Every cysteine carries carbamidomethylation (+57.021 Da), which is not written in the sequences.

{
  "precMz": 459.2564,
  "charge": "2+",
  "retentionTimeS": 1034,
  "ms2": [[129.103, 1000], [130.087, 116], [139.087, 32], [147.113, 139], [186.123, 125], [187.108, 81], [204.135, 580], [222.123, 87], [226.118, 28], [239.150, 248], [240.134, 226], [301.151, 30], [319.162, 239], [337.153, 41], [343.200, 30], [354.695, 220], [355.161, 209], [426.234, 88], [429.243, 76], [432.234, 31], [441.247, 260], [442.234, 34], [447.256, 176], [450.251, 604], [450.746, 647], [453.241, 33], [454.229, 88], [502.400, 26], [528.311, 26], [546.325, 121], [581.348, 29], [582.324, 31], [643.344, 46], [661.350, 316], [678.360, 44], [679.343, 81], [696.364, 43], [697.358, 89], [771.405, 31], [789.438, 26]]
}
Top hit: QKDVKDGK (99%)
Modifications: none
Elemental formula: C38H68N12O14
Calculated monoisotopic mass: 916.4978 Da
Intensity explained: 85%
Backbone bonds with an ion: 7 of 7
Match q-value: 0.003
Taxon: Homo sapiens
Fragment annotation: y1-H2O = 129.10; y1-NH3 = 130.09; y1 = 147.11; y2-H2O = 186.12; y2-NH3 = 187.11; y2 = 204.14; b2-H2O = 239.15; b2-NH3 = 240.13; y3-H2O = 301.15; y3 = 319.16; internal KDV = 343.20; b3-NH3 = 355.16; y4-H2O = 429.24; y4 = 447.26; precursor-H2O^2+ = 450.25; precursor-NH3^2+ = 450.75; b4-H2O = 453.24; b4-NH3 = 454.23; y5-H2O = 528.31; y5 = 546.33; b5-H2O = 581.35; b5-NH3 = 582.32; y6-H2O = 643.34; y6 = 661.35; b6-H2O = 696.36; b6-NH3 = 697.36; b7 = 771.41; y7 = 789.44

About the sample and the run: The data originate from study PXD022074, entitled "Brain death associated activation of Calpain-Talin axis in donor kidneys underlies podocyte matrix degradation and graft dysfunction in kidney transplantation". The sample under study is from Homo sapiens. Recorded for this sample: run type: fraction series; material: kidney cortex biopsy, pooled; fraction: gel slice 21. Protease: trypsin. Instrument of acquisition: Q Exactive HF.